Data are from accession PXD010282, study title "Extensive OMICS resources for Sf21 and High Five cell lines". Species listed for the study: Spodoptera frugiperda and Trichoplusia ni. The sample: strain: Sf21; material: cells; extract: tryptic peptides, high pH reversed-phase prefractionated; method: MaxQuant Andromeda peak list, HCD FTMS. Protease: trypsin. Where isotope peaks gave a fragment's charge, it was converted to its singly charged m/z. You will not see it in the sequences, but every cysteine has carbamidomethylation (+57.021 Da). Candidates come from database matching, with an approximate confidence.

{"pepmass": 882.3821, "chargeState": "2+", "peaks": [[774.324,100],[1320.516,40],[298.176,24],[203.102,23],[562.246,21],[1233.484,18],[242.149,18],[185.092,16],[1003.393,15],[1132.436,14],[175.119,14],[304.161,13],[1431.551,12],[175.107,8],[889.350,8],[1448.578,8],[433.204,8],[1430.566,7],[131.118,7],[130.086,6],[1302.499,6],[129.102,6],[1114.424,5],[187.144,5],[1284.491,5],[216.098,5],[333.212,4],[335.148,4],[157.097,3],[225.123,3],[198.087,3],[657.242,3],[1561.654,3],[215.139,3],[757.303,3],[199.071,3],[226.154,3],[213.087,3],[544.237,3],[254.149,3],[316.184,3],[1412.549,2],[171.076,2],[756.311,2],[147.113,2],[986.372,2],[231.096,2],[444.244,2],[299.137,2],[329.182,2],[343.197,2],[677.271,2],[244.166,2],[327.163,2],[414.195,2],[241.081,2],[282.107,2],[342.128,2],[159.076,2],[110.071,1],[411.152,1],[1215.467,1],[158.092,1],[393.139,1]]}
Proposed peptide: TTIQSTENDPDEEER
Chance of being right: 99%
Could also be: -
Elemental formula: C69H110N20O34
Error: +0.2 ppm
Explained intensity: 85%
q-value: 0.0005
Neutral mass: 1762.750 Da
Peptide ends: one end was not made by the enzyme
Labelled peaks: 158.09 y(1)-NH3, 175.11 a(2), 175.12 y(1), 185.09 b(2)-H2O, 187.14 internal-TI-CO, 198.09 internal-QS-H2O, 203.10 b(2), 213.09 internal-DP, 215.14 internal-TI, 216.10 internal-QS, 231.10 internal-TE, 242.15 internal-IQ, 298.18 b(3)-H2O, 304.16 y(2), 316.18 b(3), 329.18 internal-IQS, 342.13 internal-PDE, 343.20 internal-TIQ, 433.20 y(3), 444.24 b(4), 544.24 y(4)-H2O, 562.25 y(4), 677.27 y(5), 756.31 y(6)-H2O, 757.30 y(6)-NH3, 774.32 y(6), 889.35 y(7), 986.37 y(8)-NH3, 1003.39 y(8), 1114.42 y(9)-H2O, 1132.44 y(9), 1215.47 y(10)-H2O, 1233.48 y(10), 1302.50 y(11)-H2O, 1320.52 y(11), 1430.57 y(12)-H2O, 1431.55 y(12)-NH3, 1448.58 y(12), 1561.65 y(13)